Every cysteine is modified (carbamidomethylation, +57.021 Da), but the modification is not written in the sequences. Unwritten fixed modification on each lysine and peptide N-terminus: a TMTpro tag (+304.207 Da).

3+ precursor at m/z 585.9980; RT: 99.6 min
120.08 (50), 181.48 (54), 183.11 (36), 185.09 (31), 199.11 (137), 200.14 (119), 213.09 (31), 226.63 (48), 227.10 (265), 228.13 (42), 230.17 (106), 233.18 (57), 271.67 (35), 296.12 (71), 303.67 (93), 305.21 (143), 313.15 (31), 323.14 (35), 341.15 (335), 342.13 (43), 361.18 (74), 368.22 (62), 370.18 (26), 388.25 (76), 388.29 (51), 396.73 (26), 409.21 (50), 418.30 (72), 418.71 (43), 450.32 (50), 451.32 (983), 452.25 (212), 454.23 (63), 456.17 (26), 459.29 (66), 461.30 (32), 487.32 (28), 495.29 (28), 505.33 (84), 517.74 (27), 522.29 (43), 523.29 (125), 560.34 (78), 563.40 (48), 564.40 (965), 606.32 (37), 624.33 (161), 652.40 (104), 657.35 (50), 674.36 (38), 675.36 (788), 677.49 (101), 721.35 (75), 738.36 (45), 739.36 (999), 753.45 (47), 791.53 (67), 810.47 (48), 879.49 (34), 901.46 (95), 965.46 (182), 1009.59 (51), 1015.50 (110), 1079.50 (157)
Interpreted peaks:
y1+ +K 451.32
y2+ +I 564.40
y3+ +I 677.49
y4+ +N 791.53
b1+ +M(+15.99) 452.25
b2+ +A 523.29
b3+ +T 624.33
b4+ +D 739.36
b6+ +PE 965.46
b7+ +N 1079.50
b2-CH4SO+ 459.29
b3-CH4SO+ 560.34
b3-H2O+ 606.32
b4-CH4SO+ 675.36
b4-H2O+ 721.35
b6-CH4SO+ 901.46
b7-CH4SO+ 1015.50
a2+ 495.29
internal DP-CO 185.09
internal PE-CO 199.11
internal NI-CO 200.14
internal DP 213.09
internal PE 227.10
internal NI 228.13
internal PEN-H2O 323.14
internal PEN 341.15
internal DPE 342.13
internal PENI 454.23
internal DPEN 456.17
tag ion 305.21
Rank 1: M(+15.99)ATDPENIIK (prob. 0.99)
Modifications: oxidation on M1; Precursor error: -0.7 ppm; Bonds covered: 8 of 9; Neutral mass: 1754.972 Da; Residues whose order the peaks leave open: P5-E6

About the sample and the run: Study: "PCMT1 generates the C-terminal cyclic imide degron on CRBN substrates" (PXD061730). The study covers Homo sapiens and Mus musculus. Digestion protease: trypsin. Tandem mass spectra were obtained on Orbitrap Eclipse by means of HCD fragmentation.